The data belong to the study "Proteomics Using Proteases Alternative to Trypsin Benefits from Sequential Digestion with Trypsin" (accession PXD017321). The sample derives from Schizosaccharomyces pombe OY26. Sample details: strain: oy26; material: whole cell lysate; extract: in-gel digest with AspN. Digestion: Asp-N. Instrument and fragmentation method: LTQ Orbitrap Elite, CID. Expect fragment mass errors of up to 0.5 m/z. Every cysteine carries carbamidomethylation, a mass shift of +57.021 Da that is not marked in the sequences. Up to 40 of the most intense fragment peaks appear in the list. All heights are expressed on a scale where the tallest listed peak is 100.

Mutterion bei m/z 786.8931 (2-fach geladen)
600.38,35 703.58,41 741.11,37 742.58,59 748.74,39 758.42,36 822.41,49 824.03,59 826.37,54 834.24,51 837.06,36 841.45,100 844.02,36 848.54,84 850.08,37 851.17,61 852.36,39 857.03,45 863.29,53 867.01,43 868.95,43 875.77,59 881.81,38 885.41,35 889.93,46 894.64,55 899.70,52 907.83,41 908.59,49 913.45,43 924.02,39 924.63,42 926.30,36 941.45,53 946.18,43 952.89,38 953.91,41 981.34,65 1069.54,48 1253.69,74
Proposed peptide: DYYVESLAKLAETA
Match confidence: 0.90
Molecular formula: C71H109N15O25
Monoisotopic mass: 1571.7719 Da
Precursor error: -0.2 ppm
Intensity explained: 11%
Cleavages seen: 4 of 13
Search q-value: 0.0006
From protein: 4-nitrophenylphosphatase (pho2, Q00472)
Species: Schizosaccharomyces pombe
Measured neutral mass: 1571.772 Da
Peak assignments: 1253.69 = b11, 941.45 = b8, 1069.54 = b9, 703.58 = y7